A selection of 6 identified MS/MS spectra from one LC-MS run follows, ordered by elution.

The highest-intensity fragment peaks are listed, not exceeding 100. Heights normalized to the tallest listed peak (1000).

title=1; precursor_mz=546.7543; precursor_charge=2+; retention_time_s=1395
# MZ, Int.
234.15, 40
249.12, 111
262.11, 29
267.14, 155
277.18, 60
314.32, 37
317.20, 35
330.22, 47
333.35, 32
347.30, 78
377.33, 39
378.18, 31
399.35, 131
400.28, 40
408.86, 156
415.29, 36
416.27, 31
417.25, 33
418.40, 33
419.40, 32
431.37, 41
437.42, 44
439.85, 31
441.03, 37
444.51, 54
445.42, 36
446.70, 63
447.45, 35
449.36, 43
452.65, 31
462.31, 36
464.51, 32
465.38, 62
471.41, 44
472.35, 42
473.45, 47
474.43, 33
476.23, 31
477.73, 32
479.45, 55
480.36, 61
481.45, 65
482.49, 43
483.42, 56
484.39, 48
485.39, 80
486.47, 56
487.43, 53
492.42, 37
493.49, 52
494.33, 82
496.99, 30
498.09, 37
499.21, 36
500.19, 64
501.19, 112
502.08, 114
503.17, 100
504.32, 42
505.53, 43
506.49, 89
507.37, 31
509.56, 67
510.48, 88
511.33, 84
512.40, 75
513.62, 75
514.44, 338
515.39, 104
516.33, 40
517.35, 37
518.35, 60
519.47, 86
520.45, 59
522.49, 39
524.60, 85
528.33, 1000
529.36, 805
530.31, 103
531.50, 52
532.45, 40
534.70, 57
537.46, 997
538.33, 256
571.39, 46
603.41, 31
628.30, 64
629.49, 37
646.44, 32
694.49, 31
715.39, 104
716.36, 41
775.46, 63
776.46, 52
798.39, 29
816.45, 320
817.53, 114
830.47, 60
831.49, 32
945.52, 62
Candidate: YITSGGN[Deamidated]SHR
Est. probability: 95%
Could also be: none close
Precursor mass error: -5.1 ppm; Species: Clostridioides difficile; Neutral mass: 1091.494 Da
What each peak is: 249.12: a2+, 399.35: y3+, 400.28: y3+ M+1, 408.86: y8++, 494.33: a5+, 514.44: y4+, 515.39: y4+ M+1, 522.49: b5+, 537.46: precursor-H2O++, 571.39: y5+, 628.30: y6+, 694.49: b7+, 715.39: y7+, 716.36: y7+ M+1, 798.39: y8-H2O+, 816.45: y8+, 817.53: y8+ M+1

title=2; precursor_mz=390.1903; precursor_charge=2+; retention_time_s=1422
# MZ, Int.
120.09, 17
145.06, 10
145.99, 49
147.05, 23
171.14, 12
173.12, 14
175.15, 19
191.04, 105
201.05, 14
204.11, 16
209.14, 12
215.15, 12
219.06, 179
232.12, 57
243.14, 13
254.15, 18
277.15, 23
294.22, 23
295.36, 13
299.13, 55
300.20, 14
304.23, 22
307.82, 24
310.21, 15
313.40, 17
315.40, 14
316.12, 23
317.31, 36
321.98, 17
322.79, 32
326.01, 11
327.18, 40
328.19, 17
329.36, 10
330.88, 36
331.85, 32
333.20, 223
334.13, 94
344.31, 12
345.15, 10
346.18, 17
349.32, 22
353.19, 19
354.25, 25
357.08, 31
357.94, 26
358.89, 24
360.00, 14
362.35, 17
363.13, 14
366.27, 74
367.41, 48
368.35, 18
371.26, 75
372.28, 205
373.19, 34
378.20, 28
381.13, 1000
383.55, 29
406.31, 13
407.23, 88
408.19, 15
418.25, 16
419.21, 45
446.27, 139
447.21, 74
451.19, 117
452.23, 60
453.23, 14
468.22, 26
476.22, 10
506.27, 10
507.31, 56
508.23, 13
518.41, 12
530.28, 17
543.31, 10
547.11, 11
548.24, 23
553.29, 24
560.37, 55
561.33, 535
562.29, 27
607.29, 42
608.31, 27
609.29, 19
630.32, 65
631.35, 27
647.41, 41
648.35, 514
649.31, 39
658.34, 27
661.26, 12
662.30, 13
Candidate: MSN[Deamidated]LTGR
Est. probability: 99%
Could also be: none close
Precursor mass error: +2.2 ppm; Species: Clostridioides difficile; Neutral mass: 778.366 Da
What each peak is: 191.04: a2+, 219.06: b2+, 232.12: y2+, 333.20: y3+, 334.13: b3+, 381.13: precursor-H2O++, 446.27: y4+, 447.21: b4+, 548.24: b5+, 561.33: y5+, 562.29: y5+ M+1, 630.32: y6-H2O+, 648.35: y6+, 649.31: y6+ M+1

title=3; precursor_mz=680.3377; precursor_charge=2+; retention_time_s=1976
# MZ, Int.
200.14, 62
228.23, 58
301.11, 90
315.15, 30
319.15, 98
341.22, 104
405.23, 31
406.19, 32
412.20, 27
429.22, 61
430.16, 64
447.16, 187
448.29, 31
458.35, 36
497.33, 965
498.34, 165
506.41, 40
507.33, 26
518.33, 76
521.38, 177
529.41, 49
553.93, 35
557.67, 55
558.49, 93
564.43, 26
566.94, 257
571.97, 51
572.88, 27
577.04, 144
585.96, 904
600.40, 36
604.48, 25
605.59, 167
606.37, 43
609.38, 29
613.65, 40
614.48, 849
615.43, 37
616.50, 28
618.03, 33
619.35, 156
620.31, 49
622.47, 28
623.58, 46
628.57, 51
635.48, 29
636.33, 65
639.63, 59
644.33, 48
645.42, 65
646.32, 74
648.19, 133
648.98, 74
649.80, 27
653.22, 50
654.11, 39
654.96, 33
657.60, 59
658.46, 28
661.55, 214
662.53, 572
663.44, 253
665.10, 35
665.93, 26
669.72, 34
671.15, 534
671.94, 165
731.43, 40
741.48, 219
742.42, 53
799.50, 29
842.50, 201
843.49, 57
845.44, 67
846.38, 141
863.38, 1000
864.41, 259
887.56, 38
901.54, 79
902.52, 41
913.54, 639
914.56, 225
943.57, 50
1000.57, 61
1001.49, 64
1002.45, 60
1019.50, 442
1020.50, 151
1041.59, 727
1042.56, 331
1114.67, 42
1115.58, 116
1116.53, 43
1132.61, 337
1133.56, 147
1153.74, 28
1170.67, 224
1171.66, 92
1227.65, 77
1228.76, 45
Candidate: NILRPM[Oxidation]TAQEGN
Est. probability: 99%
Could also be: none close
Precursor mass error: -0.3 ppm; Species: Clostridioides difficile; Neutral mass: 1358.661 Da
What each peak is: 200.14: a2+, 228.23: b2+, 301.11: y3-H2O+, 319.15: y3+, 341.22: b3+, 429.22: y4-H2O+, 430.16: y4-NH3+, 447.16: y4+, 448.29: y4+ M+1, 497.33: b4+, 498.34: b4+ M+1, 518.33: y5+, 521.38: b9++, 566.94: y10++, 585.96: b10++, 614.48: b11++ or y11-H2O++, 619.35: y6+, 620.31: y6+ M+1, 671.15: precursor-H2O++, 741.48: b6+, 742.42: b6+ M+1, 842.50: b7+, 843.49: b7+ M+1, 845.44: y8-H2O+, 846.38: y8-NH3+, 863.38: y8+, 864.41: y8+ M+1, 913.54: b8+, 914.56: b8+ M+1, 1001.49: y9-H2O+, 1019.50: y9+, 1020.50: y9+ M+1, 1041.59: b9+, 1042.56: b9+ M+1, 1114.67: y10-H2O+, 1115.58: y10-NH3+, 1116.53: y10-NH3+ M+1, 1132.61: y10+, 1133.56: y10+ M+1, 1170.67: b10+, 1171.66: b10+ M+1

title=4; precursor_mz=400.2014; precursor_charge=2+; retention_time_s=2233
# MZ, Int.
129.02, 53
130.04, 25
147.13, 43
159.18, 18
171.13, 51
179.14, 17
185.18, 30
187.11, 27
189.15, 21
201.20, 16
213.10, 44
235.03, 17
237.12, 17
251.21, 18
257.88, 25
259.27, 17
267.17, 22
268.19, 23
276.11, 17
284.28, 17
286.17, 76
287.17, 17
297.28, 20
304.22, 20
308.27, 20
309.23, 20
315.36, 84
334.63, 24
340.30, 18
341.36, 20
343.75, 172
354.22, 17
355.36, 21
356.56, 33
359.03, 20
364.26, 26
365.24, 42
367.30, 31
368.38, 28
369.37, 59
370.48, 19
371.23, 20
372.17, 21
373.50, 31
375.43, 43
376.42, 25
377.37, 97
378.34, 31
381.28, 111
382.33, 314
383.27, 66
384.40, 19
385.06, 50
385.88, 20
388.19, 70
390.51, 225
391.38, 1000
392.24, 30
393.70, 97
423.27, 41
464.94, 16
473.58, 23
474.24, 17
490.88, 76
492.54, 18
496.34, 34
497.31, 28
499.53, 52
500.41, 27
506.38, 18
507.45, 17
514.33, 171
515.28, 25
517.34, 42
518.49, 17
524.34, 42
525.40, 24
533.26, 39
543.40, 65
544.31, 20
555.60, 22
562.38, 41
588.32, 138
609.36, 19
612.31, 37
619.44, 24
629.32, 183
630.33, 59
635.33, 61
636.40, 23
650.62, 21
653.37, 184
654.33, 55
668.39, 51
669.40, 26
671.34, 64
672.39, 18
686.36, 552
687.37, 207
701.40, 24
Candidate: IGDHTEK
Est. probability: 99%
Could also be: none close
Precursor mass error: +1.3 ppm; Species: Clostridioides difficile; Neutral mass: 798.388 Da
What each peak is: 147.13: y1+, 171.13: b2+, 268.19: b3-H2O+, 286.17: b3+, 315.36: y5++, 343.75: y6++, 377.37: y3+, 378.34: y3+ M+1, 391.38: precursor-H2O++, 423.27: b4+, 514.33: y4+, 515.28: y4+ M+1, 524.34: b5+, 612.31: y5-NH3+, 629.32: y5+, 630.33: y5+ M+1, 635.33: b6-H2O+, 636.40: b6-H2O+ M+1, 653.37: b6+, 654.33: b6+ M+1, 668.39: y6-H2O+, 686.36: y6+, 687.37: y6+ M+1

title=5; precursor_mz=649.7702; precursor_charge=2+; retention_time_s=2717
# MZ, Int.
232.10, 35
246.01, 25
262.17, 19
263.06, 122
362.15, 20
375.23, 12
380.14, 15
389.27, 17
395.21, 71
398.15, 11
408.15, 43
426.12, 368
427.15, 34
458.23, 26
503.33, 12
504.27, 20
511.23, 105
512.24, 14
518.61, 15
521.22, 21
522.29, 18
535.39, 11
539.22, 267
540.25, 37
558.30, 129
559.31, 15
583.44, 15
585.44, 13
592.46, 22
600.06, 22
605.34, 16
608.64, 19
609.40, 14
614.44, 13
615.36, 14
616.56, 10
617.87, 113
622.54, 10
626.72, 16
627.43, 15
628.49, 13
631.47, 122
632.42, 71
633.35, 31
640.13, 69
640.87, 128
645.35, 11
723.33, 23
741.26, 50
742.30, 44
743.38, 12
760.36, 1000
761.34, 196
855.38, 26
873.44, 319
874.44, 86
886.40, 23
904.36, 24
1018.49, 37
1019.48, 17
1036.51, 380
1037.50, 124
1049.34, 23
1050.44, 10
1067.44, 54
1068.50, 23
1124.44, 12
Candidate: DM[Oxidation]YLN[Deamidated]SYYGR
Est. probability: 99%
Could also be: none close
Precursor mass error: -2.0 ppm; Species: Clostridioides difficile; Neutral mass: 1297.526 Da
What each peak is: 232.10: y2+, 246.01: b2-NH3+, 263.06: b2+, 395.21: y3+, 408.15: b3-H2O+, 426.12: b3+, 427.15: b3+ M+1, 511.23: a4+, 521.22: b4-H2O+, 539.22: b4+, 558.30: y4+, 559.31: y4+ M+1, 592.46: y9++, 640.87: precursor-H2O++, 723.33: b6-H2O+, 741.26: b6+, 760.36: y6+, 761.34: y6+ M+1, 855.38: y7-H2O+, 873.44: y7+, 874.44: y7+ M+1, 886.40: b7-H2O+, 904.36: b7+, 1018.49: y8-H2O+, 1036.51: y8+, 1037.50: y8+ M+1, 1049.34: b8-H2O+, 1067.44: b8+, 1068.50: b8+ M+1, 1124.44: b9+

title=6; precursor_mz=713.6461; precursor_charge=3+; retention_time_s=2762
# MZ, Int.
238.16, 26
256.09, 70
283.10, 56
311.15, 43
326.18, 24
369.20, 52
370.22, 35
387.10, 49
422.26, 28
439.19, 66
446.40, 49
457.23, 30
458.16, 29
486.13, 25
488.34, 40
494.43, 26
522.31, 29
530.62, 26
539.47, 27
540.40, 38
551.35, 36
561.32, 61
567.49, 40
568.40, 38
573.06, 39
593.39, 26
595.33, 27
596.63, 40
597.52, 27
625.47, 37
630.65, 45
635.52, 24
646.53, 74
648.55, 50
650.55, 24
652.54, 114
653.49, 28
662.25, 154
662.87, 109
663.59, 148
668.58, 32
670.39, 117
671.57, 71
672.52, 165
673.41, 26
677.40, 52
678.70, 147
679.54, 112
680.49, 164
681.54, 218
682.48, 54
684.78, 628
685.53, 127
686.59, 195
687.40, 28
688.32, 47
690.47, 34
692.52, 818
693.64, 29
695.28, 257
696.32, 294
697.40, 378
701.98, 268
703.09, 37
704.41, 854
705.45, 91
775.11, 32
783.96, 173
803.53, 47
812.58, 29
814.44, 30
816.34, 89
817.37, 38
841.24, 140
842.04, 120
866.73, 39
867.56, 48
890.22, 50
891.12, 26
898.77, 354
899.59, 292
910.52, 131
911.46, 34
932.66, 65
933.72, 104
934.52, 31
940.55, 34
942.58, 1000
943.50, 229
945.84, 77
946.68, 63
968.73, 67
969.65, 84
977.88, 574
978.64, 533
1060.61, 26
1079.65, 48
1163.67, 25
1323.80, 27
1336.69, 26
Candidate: SPASDDENPM[Oxidation]FELEN[Deamidated]GNKK
Est. probability: 90%
Could also be: SPASDDENPM[Oxidation]FELENGN[Deamidated]KK - 5%
Localization is not certain.
Precursor mass error: +2.6 ppm; Species: Clostridioides difficile; Neutral mass: 2137.916 Da
What each peak is (top candidate): 238.16: b3-H2O+, 256.09: b3+, 446.40: y4+, 540.40: y9++, 561.32: y5+, 652.54: y17+++, 662.25: y11++, 684.78: y18+++, 690.47: y6+, 783.96: y13++, 803.53: y7+, 816.34: b8+, 817.37: b8+ M+1, 841.24: y14++, 898.77: y15++, 942.58: y16++, 977.88: y17++, 1079.65: y9+

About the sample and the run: The sample comes from Clostridioides difficile 630. Experimental condition: strain: 630Δerm; material: cells; extract: cytosolic protein fraction; medium: brain heart infusion (BHI) complex medium; time: late exponential phase; internal standard: 15N-labelled cells grown on 15N-CDCM. Enzyme: trypsin. Fragmentation was carried out by CID, with LTQ Orbitrap Velos as the instrument. Expect fragment mass errors of up to 0.5 m/z.